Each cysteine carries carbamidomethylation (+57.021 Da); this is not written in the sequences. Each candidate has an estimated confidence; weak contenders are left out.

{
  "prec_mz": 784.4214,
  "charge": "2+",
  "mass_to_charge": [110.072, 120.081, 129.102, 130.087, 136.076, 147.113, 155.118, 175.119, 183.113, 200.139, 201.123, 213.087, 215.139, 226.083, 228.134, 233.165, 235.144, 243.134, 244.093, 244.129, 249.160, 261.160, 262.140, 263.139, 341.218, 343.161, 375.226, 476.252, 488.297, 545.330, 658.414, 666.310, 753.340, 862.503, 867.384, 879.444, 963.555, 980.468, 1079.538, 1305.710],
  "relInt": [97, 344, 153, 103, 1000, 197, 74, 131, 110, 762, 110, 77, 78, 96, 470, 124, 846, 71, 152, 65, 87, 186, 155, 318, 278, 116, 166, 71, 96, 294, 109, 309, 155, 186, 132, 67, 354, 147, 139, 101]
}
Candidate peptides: {"YVENVTGFIGLLDK": "very high, 99%"}
Molecular formula: C73H114N16O22 | Share of listed intensity explained: 62% | Observed mass: 1566.828 Da | Termini: one end was not made by the enzyme | Residues whose order the peaks leave open: Y1-V2, E3-V5, G7-F8, G10-L11
Peak identities:
imm(F) 120.081
y1-H2O 129.102
y1-NH3 130.087
imm(Y) 136.076
y1 147.113
internal VT-H2O 183.113
internal VT 201.123
internal EN-H2O 226.083
internal FI-CO 233.165
a2 235.144
internal EN 244.093
y2-H2O 244.129
internal FI 261.160
y2 262.140
b2 263.139
internal VEN 343.161
y3 375.226
y5 545.330
y6 658.414
y8 862.503
y9 963.555
y12 1305.710

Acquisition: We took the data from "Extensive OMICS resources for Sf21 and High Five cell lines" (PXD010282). Species listed for the study: Spodoptera frugiperda and Trichoplusia ni. Digestion: trypsin. The peak lists were processed by MaxQuant, which moves fragments of known charge to their 1+ m/z.